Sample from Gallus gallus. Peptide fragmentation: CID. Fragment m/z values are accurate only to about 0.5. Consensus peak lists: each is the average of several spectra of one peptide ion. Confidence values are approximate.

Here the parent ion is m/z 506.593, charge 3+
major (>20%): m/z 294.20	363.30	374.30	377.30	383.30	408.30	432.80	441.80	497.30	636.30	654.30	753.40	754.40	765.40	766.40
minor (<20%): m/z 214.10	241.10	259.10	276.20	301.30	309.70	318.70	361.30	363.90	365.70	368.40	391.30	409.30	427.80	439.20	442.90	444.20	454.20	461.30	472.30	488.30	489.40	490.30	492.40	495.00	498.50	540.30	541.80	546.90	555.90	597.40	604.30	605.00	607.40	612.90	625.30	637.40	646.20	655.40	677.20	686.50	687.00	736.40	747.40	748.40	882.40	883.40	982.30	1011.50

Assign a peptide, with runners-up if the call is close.
KFYTGGVEEVNFK
Posterior probability: 99%

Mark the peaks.
294.20 y2; 374.30 y6-H2O²⁺; 377.30 b7²⁺; 383.30 y6²⁺; 391.30 y3-NH3; 408.30 y3; 409.30 y3+i; 432.80 y7²⁺ or b8-H2O²⁺; 439.20 b3; 441.80 b8²⁺; 461.30 y8²⁺; 497.30 b9-H2O²⁺; 540.30 b4 or y10²⁺; 555.90 b10²⁺; 597.40 b5; 612.90 b11²⁺ or y11-H2O²⁺; 636.30 y5; 637.40 y5+i; 654.30 b6; 655.40 b6+i; 686.50 b12²⁺ or y12-H2O²⁺; 736.40 b7-NH3; 747.40 y6-H2O; 753.40 b7; 754.40 b7+i; 765.40 y6; 766.40 y6+i; 882.40 b8; 883.40 b8+i; 1011.50 b9

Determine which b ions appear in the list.
b3, b5, b6, b7, b8, b9 and b10.